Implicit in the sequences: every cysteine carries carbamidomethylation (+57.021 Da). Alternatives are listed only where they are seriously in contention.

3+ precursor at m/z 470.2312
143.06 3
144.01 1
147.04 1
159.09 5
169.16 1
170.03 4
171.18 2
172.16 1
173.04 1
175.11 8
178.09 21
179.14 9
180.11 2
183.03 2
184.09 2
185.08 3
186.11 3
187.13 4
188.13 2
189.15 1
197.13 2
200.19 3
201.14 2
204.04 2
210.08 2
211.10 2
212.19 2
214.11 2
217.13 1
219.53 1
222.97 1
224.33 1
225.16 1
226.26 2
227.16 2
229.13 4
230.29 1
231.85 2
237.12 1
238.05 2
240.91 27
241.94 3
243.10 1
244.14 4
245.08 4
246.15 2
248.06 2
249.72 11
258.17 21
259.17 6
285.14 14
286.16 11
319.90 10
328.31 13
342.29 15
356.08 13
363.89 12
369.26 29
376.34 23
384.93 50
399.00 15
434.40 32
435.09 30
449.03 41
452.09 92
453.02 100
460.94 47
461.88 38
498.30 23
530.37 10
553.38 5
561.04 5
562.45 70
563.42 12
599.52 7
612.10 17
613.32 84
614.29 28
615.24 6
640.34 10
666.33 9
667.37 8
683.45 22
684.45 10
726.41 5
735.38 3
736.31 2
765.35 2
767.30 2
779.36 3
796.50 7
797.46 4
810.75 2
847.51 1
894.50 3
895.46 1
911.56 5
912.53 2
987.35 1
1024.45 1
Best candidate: WVHM(ox)IIDEGHR
Confidence: 0.98
Other candidates: none close
Mods: oxidation on M4 | Cleavages seen: 8 of 10 | Protein: Transcription regulatory protein SNF2 (SNF2, P22082) | Position in protein: 888-898 | Species: Saccharomyces cerevisiae | Measured neutral mass: 1407.672 Da
Fragment assignments:
- y5, 613.32
- y9(2+), 562.45
- y3, 369.26
- y5+i, 614.29
- y4, 498.30
- b5, 683.45
- a2, 258.17
- y10(2+), 612.10
- b6(2+), 399.00
- b5(2+), 342.29
- y6(2+), 363.89
- y4(2+), 249.72
- b5+i, 684.45
- y1, 175.11
- b6, 796.50
- y6, 726.41
- b7, 911.56
- b6+i, 797.46
- b3(2+), 212.19
- b7+i, 912.53

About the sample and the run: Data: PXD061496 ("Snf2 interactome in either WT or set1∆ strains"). Sample: Saccharomyces cerevisiae. The sample: material: Snf2-GFP affinity purification; extract: GFP nanobody pull-down, in-gel trypsin digest. Digestion: trypsin. Spectra from Orbitrap Fusion. The fragment scans are low resolution (about ±0.5 m/z).